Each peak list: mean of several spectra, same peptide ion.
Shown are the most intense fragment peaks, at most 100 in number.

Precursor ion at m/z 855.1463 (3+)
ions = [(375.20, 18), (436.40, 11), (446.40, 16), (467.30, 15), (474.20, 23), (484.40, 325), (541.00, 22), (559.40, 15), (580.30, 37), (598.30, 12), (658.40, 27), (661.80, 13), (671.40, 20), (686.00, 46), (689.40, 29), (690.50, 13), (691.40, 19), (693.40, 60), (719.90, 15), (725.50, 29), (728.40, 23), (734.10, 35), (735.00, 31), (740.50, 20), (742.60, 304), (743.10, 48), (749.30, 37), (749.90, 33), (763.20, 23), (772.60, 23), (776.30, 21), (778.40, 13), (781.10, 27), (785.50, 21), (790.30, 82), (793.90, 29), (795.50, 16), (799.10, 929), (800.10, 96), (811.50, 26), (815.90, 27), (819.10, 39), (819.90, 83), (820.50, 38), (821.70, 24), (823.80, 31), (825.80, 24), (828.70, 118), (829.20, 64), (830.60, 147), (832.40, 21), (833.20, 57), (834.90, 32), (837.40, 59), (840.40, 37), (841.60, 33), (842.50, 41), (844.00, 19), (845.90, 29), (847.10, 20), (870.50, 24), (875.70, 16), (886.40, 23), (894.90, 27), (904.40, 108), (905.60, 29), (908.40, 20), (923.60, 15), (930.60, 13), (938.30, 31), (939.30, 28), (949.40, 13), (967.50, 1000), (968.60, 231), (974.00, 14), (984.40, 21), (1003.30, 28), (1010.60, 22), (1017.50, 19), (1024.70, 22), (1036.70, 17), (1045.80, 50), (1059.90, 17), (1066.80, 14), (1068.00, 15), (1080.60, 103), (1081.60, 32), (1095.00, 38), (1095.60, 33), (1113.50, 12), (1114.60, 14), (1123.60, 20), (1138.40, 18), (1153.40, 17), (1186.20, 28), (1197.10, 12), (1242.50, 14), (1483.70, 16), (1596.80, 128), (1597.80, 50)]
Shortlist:
1. FVQVSQSQPIQQLLPPDVLASIR, 99%
PTMs: none; Source protein: Pre-mRNA-processing factor 39 (prp39, O74970); Taxon: Schizosaccharomyces pombe; Stretches of unproven order: F1-V4, S5-Q6, P9-I10, P16-D17, V18-R23
Peak annotations:
658.40	y6
870.50	y8
967.50	y9
484.40	y9^2
1080.60	y10
725.50	y13^2
830.60	y15^2
1045.80	y19^2
474.20	b4
689.40	b6
776.30	b7
904.40	b8
686.00	b12^2
742.60	b13^2
1596.80	b14
799.10	b14^2
671.40	b6-H2O
886.40	b8-H2O
984.40	b9-NH3
790.30	b14-H2O^2 or b14-NH3^2
690.50	b6 13C
905.60	b8 13C
968.60	y9 13C
1081.60	y10 13C
1597.80	b14 13C

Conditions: The sample was sourced from Schizosaccharomyces pombe. Precursor fragmentation: CID. Fragment masses are of low resolution, good to about 0.5 m/z.